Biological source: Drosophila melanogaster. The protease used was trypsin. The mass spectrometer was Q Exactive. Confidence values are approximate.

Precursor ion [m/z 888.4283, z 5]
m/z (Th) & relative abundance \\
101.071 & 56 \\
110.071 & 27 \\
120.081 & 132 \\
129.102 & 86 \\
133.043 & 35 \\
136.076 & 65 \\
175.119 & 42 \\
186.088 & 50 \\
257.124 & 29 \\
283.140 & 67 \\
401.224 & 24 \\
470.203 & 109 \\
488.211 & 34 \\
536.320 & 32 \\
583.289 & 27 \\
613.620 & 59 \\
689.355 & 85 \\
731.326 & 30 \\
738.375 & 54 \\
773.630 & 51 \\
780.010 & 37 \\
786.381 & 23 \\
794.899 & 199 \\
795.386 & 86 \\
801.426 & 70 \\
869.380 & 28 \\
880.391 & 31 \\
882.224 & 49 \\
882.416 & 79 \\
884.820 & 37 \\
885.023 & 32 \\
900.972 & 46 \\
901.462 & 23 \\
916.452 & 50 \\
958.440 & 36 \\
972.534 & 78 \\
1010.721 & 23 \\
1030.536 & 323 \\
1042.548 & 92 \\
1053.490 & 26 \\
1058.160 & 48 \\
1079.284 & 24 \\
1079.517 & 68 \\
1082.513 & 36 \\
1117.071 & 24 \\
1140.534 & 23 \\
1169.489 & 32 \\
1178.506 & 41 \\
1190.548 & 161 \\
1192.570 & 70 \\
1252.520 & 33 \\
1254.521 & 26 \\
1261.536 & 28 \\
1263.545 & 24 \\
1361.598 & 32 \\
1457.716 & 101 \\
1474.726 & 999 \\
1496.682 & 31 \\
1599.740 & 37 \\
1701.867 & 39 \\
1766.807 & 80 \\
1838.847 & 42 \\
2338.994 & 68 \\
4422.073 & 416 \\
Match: QGAFTLETQKYPDAMNHC[Carbamidomethyl]DFPSVVLNPGQLYDHQVVYR (prob. 0.90)
Mods: carbamidomethylation on C18 | Theoretical neutral mass: 4437.0947 Da | Error: +2.4 ppm | Matched intensity: 51% | Backbone bonds with an ion: 13 of 37 | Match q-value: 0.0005 | Taxon: Drosophila melanogaster | Observed mass: 4437.105 Da
Ions assigned:
175.119  y1 +R
536.320  y4 +VVY
801.426  y6 +HQ
401.224  y6++
916.452  y7 +D
1079.517  y8 +Y
689.355  y11++ +GQL
1474.726  y12 +P
794.899  y13++ +N
1701.867  y14 +L
900.972  y15++ +V
1042.548  y18++ +PSV
186.088  b2 +QG
257.124  b3 +A
1457.716  y12-NH3
786.381  y13-NH3++
488.211  b5-NH3
958.440  b17-NH3++
1169.489  b20-NH3++
1261.536  b22-NH3++
101.071  a1
884.820  parent-H2O^5
885.023  parent-NH3^5
283.140  internal-PGQ
110.071  imm(H)
120.081  imm(F)
133.043  imm(C(cam))
136.076  imm(Y)